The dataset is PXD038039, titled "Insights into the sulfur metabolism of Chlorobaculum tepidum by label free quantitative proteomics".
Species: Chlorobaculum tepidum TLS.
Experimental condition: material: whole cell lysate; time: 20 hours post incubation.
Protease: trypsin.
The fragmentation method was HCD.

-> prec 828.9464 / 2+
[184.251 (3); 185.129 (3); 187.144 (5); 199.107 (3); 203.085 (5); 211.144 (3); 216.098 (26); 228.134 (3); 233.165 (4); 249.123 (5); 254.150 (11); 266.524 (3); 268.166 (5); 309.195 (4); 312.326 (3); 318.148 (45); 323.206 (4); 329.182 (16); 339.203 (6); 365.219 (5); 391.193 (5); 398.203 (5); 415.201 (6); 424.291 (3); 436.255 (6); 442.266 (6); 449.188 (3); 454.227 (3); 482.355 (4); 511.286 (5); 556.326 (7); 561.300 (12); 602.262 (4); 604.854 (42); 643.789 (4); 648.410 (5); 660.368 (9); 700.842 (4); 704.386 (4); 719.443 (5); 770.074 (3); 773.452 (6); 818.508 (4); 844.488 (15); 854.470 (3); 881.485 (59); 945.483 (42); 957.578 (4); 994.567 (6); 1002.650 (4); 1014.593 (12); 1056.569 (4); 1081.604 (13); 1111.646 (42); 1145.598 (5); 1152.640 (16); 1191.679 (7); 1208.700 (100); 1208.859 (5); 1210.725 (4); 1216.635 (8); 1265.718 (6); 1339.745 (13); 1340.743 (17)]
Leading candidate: GLM(+15.99)MPPGLALVAVSER
ID confidence: 99%
Runners-up: none in contention
Molecular formula: C72H125N19O21S2
Bonds covered: 10 of 15
Species: Chlorobaculum tepidum
Observed mass: 1655.878 Da
Marked peaks: 185.129 (int LA) | 254.150 (b3-CH4SO) | 268.166 (int PGL) | 318.148 (b3) | 339.203 (int PGLA) | 365.219 (int PPGL) | 391.193 (y3) | 436.255 (int PPGLA) | 449.188 (b4) | 556.326 (y11++) | 561.300 (y5) | 604.854 (y12++) | 660.368 (y6) | 773.452 (y7) | 844.488 (y8) | 957.578 (y9) | 1014.593 (y10) | 1111.646 (y11) | 1191.679 (y12-NH3) | 1208.700 (y12) | 1339.745 (y13) | 1340.743 (y13 isotope)